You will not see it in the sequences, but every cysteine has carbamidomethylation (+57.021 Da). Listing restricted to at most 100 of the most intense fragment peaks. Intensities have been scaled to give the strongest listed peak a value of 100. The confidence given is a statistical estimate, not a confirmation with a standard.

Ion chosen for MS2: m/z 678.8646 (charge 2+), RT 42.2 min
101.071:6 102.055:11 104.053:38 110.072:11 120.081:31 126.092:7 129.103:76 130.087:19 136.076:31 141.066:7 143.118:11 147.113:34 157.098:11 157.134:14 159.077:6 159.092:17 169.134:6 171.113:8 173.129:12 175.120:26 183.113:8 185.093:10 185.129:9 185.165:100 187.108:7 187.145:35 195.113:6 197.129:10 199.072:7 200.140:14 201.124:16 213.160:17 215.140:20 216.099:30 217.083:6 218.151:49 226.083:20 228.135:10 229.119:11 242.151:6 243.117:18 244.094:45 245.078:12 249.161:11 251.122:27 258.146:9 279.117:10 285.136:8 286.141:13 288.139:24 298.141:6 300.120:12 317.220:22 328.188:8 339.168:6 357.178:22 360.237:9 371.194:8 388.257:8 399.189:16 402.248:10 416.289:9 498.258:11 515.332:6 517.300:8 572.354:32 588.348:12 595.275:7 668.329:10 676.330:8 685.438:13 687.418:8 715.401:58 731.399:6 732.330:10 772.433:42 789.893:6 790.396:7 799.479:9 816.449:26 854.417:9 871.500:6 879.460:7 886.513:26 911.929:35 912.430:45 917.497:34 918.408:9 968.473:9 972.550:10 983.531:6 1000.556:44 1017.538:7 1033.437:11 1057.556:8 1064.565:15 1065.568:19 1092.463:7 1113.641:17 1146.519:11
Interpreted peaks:
mz,ion
244.09,b2
1000.56,y9
572.35,y5
216.10,a2
175.12,y1
886.51,y8
357.18,b3
226.08,b2-H2O
1113.64,y10
685.44,y6
102.06,Imm-E
402.25,y3
799.48,y7
983.53,y9-NH3
515.33,y4
339.17,b3-H2O
Call: NELNSNLGLNIR
Conf.: 99%
Molecular formula: C56H97N19O20; Monoisotopic mass: 1355.7157 Da; Explained intensity: 19%; Bonds covered: 9 of 11; Observed mass: 1355.715 Da; Stretches of unproven order: N1-E2, N10-I11

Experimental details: Recorded for this sample: organism: mouse cecal microbiota; treatment: 100% U-13C glucose labelling; medium: deoxygenated M9 medium with 0.3 g/L sodium thioglycolate; setting: anaerobic incubation. Protein digestion was performed with trypsin. Mass spectrometer Orbitrap Fusion Lumos, fragmentation HCD.